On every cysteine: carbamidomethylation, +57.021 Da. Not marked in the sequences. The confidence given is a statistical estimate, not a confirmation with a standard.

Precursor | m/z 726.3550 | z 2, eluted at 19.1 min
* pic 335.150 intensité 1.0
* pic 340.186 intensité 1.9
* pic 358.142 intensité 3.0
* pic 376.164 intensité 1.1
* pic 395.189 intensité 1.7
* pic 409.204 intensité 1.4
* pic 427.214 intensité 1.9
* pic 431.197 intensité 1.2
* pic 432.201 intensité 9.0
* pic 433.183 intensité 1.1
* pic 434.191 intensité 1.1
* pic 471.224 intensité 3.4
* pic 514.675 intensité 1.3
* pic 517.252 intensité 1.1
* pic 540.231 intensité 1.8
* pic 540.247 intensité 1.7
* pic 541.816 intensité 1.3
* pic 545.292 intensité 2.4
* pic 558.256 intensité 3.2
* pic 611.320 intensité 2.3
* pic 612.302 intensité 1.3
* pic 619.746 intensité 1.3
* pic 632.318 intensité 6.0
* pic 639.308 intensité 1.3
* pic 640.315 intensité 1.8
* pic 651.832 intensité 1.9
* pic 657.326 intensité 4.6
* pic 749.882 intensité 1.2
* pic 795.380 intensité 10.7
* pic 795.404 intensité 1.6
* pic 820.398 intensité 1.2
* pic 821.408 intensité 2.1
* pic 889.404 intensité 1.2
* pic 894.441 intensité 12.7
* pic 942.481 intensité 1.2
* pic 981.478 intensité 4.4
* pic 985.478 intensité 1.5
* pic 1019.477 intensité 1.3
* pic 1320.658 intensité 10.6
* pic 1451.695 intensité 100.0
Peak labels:
* 1451.695 = precursor
* 894.441 = y7
* 795.380 = y6
* 1320.658 = y11
* 432.201 = y3
* 632.318 = y5
* 657.326 = b6
* 981.478 = y8
* 471.224 = b4
* 558.256 = b5
* 358.142 = b3
* 545.292 = y4
* 651.832 = y11-H2O++
* 340.186 = PEL internal
* 540.247 = b5-H2O
* 639.308 = b6-H2O
* 612.302 = y10++
* 820.398 = b7
* 889.404 = b8-H2O
* 335.150 = y2
Possible peptides:
1. MPELSVYSIPCR - high
Mods: only the fixed ones
Elemental formula: C63H102N16O19S2
Calculated mass: 1450.6949 Da
Intensity explained: 86%
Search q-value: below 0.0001
Neutral mass: 1450.695 Da
Order not shown by the fragments: C11-R12

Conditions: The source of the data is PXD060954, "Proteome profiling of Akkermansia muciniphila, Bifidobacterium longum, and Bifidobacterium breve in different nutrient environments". Material from Akkermansia muciniphila ATCC BAA-835 was analysed. The sample: strain: ATCC BAA-835; treatment: monoculture; medium: BHI base medium; material: cell pellet; time: 24 h. The enzyme used for digestion was trypsin. Instrument = timsTOF Pro.